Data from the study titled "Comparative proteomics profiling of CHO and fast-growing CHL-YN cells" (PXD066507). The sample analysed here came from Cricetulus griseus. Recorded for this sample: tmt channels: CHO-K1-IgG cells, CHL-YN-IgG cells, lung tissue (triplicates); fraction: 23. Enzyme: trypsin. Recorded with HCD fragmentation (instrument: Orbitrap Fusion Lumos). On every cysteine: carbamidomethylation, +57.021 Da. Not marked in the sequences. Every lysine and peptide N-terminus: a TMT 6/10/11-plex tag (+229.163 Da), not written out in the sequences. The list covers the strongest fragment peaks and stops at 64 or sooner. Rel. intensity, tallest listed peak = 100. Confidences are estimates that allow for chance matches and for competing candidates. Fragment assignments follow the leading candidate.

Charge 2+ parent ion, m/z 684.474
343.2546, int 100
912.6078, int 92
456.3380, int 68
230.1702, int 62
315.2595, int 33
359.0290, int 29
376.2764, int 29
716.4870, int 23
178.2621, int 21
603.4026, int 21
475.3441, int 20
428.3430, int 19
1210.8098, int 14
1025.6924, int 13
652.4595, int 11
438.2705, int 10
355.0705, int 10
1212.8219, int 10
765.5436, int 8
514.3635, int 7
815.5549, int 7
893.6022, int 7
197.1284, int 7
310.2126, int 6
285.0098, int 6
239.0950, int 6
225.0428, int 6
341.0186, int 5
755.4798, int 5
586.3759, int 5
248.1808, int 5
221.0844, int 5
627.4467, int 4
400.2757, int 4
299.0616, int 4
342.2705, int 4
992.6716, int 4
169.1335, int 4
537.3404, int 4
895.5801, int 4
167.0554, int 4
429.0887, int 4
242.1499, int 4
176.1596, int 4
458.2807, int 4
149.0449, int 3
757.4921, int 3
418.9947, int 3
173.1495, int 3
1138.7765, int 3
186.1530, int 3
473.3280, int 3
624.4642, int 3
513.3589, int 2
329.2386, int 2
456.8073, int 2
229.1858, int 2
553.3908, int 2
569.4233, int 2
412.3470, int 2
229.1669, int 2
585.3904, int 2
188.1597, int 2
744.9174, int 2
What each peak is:
376.2764 → y1 +K
475.3441 → y2 +V
603.4026 → y3 +Q
716.4870 → y4 +L
815.5549 → y5 +V
912.6078 → y6 +P
456.8073 → y6 2+
1025.6924 → y7 +I
343.2546 → b1 +L
456.3380 → b2 +I
553.3908 → b3 +P
652.4595 → b4 +V
765.5436 → b5 +L
893.6022 → b6 +Q
992.6716 → b7 +V
585.3904 → y3-H2O
586.3759 → y3-NH3
895.5801 → y6-NH3
315.2595 → a1
428.3430 → a2
624.4642 → a4
169.1335 → int PV-CO
197.1284 → int PV
242.1499 → int LQ
310.2126 → int IPV
438.2705 → int PVLQ
537.3404 → int PVLQV
230.1702 → cleaved tag
First choice: LIPVLQVK 99%
Modifications: only the fixed ones; Molecular formula: C60[13C]8H120N12[15N]2O14; Backbone bonds with an ion: 7 of 7; Observed mass: 1366.933 Da; Residues the ladder does not order: none